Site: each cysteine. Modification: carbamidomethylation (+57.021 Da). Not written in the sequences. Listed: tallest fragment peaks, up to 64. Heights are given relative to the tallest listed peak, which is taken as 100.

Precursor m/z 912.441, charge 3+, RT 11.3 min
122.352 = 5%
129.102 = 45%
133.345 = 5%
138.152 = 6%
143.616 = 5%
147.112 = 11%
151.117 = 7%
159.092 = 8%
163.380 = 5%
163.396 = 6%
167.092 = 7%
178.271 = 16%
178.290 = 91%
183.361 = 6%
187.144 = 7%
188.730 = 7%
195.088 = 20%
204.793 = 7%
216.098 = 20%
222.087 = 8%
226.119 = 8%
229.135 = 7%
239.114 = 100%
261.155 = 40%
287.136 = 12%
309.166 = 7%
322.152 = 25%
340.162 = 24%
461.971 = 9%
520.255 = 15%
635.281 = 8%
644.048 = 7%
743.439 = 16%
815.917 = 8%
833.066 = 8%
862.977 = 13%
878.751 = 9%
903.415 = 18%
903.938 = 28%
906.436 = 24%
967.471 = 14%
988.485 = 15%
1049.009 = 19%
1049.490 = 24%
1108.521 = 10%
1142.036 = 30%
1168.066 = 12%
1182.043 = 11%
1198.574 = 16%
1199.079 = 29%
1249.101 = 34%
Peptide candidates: {"THTIWYKPVREDEESTKDCVGGK": "highly likely"}
Modified residues: only the fixed ones
Formula: C118H183N33O40S
Monoisotopic mass: 2734.3021 Da
Bonds covered: 10 of 22
Measured neutral mass: 2734.301 Da
Peaks accounted for: 129.102 -> y1-H2O, 147.112 -> y1, 159.092 -> W immonium, 239.114 -> b2, 261.155 -> y3, 322.152 -> b3-H2O, 340.162 -> b3, 520.255 -> y5, 635.281 -> y6, 833.066 -> y21+++, 903.415 -> y16++, 906.436 -> prec-H2O+++, 967.471 -> y17++, 1049.009 -> y18++, 1108.521 -> b18++, 1142.036 -> y19++, 1198.574 -> y20++, 1199.079 -> y20++ isotope, 1249.101 -> y21++

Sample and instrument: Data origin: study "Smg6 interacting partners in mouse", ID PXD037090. Sample source (organism): Mus musculus. The sample: material: chromatoid body from testis; genotype: control (Smg6 floxed, Ngn3-Cre negative); extract: DDX4 immunoprecipitation (chromatoid body isolation). Protease: trypsin. These are HCD spectra acquired on LTQ Orbitrap Elite.